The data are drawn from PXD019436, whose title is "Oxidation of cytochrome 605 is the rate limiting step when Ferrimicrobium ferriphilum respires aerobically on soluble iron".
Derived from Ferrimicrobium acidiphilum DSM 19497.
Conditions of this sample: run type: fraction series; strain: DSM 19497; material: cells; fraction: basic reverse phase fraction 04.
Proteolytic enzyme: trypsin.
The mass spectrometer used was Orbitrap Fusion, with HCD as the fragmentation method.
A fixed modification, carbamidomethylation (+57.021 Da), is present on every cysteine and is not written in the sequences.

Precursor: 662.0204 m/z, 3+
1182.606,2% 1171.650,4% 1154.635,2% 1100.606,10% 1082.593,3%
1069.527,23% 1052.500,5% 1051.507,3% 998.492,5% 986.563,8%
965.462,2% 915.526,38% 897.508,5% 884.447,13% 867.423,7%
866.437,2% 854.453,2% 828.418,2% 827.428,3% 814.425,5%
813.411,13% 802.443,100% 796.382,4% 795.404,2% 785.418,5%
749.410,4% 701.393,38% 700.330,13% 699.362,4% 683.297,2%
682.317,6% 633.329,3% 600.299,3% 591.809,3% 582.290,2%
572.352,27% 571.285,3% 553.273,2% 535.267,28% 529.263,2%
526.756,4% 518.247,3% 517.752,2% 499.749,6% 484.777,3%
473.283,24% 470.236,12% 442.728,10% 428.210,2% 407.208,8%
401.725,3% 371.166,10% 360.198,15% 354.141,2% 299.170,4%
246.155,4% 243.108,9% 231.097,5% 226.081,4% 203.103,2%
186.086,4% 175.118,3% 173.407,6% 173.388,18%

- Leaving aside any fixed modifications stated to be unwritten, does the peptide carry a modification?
  Modifications to report: none.

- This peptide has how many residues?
  18 residues long.

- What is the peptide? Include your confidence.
  NQQVTELANALTEVLNAR
ID confidence: 0.99
Alternatives: none in contention

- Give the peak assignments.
  y1: 175.118
int AN: 186.086
int TE-28: 203.103
b2-17: 226.081
int TE: 231.097
b2: 243.108
y2: 246.155
int LAN: 299.170
b3-17: 354.141
y3: 360.198
b3: 371.166
y7^2: 401.725
int ELAN: 428.210
b4: 470.236
y4: 473.283
y9-18^2: 484.777
b5-18: 553.273
b5: 571.285
y5: 572.352
b6-18: 682.317
b6-17: 683.297
b6: 700.330
y6: 701.393
y7-17: 785.418
b7-18: 795.404
b7-17: 796.382
y7: 802.443
b7: 813.411
b8-18: 866.437
b8-17: 867.423
b8: 884.447
y8-18: 897.508
y8: 915.526
y9: 986.563
b9: 998.492
b10-18: 1051.507
b10-17: 1052.500
b10: 1069.527
y10-18: 1082.593
y10: 1100.606
y11: 1171.650
b11: 1182.606

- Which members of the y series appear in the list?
  y1, y2, y3, y4, y5, y6, y7, y8, y9, y10 and y11.

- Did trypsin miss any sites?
  None present.

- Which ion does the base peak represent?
  Peak m/z 802.443 -> y7: the last 7 residues (TEVLNAR), charge 1+.

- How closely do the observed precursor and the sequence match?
  The m/z should be 662.0201 in theory, so the error is +0.4 ppm.